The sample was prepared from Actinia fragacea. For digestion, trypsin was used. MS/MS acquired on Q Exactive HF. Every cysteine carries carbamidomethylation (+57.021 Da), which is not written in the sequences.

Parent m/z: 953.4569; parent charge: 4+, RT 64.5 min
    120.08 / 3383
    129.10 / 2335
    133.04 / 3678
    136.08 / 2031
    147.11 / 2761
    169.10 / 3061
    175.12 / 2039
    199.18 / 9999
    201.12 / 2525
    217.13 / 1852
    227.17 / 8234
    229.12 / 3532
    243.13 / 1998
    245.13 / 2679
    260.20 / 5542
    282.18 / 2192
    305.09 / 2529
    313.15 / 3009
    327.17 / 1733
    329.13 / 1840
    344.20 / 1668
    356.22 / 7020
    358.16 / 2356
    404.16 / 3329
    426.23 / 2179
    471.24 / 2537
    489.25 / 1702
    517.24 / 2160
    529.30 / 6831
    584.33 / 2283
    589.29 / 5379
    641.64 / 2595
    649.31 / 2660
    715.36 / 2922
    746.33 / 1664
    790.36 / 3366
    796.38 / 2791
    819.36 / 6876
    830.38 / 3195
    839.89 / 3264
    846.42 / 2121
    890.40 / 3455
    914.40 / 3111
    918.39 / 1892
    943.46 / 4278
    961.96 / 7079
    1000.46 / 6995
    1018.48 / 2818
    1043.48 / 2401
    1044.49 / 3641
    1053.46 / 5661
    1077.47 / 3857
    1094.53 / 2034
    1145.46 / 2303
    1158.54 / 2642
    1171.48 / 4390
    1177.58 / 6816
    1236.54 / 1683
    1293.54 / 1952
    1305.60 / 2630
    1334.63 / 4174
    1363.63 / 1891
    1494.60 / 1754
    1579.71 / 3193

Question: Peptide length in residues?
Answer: Residues: 34.

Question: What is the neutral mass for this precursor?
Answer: First m/z − 1.00728, then × 4: 3809.798 Da.

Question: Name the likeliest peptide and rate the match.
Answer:
#1 LLEVEVEPGMKNEQEYPFVSEGEPHIDGEPGDLK (0.99)

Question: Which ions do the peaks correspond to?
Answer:
199.18 → a2
227.17 → b2
961.96 → y18++
356.22 → b3
1000.46 → y27+++
529.30 → y5
1177.58 → y11
260.20 → y2
589.29 → y11++
943.46 → y9
229.12 → int EV
120.08 → imm F
790.36 → y15++
839.89 → y16++
830.38 → y8
1579.71 → y15
715.36 → y7
147.11 → y1
245.13 → int PF
641.64 → y18+++
471.24 → int LEVE
201.12 → int EV-CO
1043.48 → y19++
358.16 → int EVE
129.10 → y1-H2O
584.33 → b5
136.08 → imm Y
243.13 → int LE
1363.63 → y13
217.13 → int PF-CO
344.20 → int PFV

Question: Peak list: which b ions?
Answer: b2, b3 and b5.

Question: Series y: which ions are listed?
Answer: y1, y2, y5, y7, y8, y9, y11, y13, y15, y16, y18, y19 and y27.